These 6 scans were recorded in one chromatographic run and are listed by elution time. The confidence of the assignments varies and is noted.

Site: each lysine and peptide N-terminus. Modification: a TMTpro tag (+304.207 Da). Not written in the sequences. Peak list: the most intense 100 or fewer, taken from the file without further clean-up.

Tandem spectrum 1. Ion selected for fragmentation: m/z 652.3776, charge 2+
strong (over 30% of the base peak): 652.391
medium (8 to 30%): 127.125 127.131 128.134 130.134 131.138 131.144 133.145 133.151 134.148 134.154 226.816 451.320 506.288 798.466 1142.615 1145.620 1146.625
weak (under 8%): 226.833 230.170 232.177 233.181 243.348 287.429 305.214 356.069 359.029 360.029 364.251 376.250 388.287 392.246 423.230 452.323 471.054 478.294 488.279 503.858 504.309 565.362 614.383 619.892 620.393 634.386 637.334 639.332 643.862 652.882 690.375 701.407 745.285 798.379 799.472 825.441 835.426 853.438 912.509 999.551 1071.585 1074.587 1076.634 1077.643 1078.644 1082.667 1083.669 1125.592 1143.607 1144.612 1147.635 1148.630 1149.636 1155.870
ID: none found

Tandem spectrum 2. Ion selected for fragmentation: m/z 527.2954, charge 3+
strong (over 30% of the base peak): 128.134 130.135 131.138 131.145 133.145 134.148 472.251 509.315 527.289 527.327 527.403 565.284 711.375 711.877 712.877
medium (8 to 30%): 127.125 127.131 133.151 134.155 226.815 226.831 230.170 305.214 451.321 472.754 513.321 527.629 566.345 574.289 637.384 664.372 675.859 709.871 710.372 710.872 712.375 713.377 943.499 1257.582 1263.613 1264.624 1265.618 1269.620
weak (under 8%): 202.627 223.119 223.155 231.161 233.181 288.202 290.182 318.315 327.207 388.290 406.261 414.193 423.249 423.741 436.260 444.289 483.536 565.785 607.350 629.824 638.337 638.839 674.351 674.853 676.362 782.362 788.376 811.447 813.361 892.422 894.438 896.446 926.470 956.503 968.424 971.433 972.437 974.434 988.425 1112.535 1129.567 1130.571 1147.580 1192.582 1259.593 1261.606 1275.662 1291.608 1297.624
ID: RYGFDADK (likely, 80%)
Explained peaks: y1 451.321, y2 566.345, y3 637.384, y6 956.503, b1++ 231.161, b5 943.499, b5++ 472.251, b7 1129.567, b7++ 565.284, b2-NH3 607.350, b3-NH3 664.372, b4-NH3 811.447, b5-NH3 926.470, b7-NH3 1112.535, tag ion 305.214, reporter 127.125, reporter 127.131, reporter 128.134, reporter 130.135, reporter 131.138, reporter 131.145, reporter 133.145, reporter 133.151, reporter 134.148, reporter 134.155, b5++ isotope 472.754, b7++ isotope 565.785, b7 isotope 1130.571

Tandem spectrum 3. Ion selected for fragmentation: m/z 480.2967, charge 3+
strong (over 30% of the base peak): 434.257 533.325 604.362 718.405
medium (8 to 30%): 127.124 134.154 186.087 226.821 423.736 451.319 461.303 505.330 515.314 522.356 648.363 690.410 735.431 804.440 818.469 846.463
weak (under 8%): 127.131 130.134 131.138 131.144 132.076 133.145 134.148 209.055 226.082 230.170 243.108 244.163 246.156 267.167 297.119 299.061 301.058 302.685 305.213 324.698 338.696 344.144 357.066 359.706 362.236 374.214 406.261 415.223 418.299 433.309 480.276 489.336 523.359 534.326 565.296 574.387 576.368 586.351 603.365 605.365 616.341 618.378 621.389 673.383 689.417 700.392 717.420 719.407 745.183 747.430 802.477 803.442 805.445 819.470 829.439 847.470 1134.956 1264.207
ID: LDAVDVAK (very likely, 85%)
Modifications: only the fixed ones
Chemical formula: C52[13C]14H113N11[15N]4O19
Monoisotopic mass: 1437.8688 Da
Matched intensity: 48%
Stretches of unproven order: V4-V6
Explained peaks: y1 451.319, y2 522.356, b1 418.299, b2 533.325, b3 604.362, y1-H2O 433.309, b2-H2O 515.314, b3-H2O 586.351, a2 505.330, a3 576.368, tag ion 305.213, reporter 127.124, reporter 127.131, reporter 130.134, reporter 131.138, reporter 131.144, reporter 133.145, reporter 134.148, reporter 134.154, y2 isotope 523.359, b2 isotope 534.326, b3 isotope 605.365

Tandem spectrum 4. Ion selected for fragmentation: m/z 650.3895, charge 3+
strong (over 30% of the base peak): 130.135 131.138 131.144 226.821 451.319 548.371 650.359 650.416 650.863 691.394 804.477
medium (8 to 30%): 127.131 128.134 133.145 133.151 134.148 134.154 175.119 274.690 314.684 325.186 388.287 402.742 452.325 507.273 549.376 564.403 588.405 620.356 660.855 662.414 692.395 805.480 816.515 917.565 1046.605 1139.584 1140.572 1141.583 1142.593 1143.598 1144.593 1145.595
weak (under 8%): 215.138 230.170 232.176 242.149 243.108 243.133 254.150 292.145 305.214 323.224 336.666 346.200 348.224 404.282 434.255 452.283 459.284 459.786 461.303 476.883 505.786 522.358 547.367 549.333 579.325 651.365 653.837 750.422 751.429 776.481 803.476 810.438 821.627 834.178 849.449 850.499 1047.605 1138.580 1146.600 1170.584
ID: unassigned

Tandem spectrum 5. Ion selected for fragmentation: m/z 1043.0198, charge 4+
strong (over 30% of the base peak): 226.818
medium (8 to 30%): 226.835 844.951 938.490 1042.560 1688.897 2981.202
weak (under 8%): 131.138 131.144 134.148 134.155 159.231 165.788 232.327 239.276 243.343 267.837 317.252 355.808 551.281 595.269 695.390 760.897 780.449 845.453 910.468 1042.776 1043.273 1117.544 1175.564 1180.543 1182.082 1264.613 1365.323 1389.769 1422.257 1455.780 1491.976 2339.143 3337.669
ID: QENVYYYITTLNENYHMPAMPEGAEEGIRK (very likely, 90%)
Modifications: only the fixed ones
Chemical formula: C173[13C]14H284N42[15N]4O57S2
Monoisotopic mass: 4168.0531 Da
Matched intensity: 33%
Stretches of unproven order: Q1-Y5, I8-N12, N14-H16, P18-A19, P21-K30
Explained peaks: y10 1389.769, y10++ 695.390, y11++ 760.897, y13 1688.897, y13++ 844.951, y14++ 910.468, y17++ 1117.544, y18++ 1182.082, b5 938.490, b7 1264.613, b16++ 1175.564, reporter 131.138, reporter 131.144, reporter 134.148, reporter 134.155, y13++ isotope 845.453

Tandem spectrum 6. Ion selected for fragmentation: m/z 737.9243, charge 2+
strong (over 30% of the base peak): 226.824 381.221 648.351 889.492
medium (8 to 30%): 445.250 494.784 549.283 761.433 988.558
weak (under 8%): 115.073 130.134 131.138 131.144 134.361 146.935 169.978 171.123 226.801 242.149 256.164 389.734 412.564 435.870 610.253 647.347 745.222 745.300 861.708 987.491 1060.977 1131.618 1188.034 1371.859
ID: DEVLQVVGAIAG (very likely, 90%)
Modifications: only the fixed ones
Chemical formula: C59[13C]7H112N14[15N]2O21
Monoisotopic mass: 1473.8363 Da
Matched intensity: 38%
Stretches of unproven order: D1-E2, V7-G12
Explained peaks: b2 549.283, b3 648.351, b4 761.433, b5 889.492, b6 988.558, y3-H2O 242.149, int VVG 256.164, reporter 130.134, reporter 131.138, reporter 131.144

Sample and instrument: Protein cleavage by trypsin. MS instrument: Orbitrap Fusion Lumos.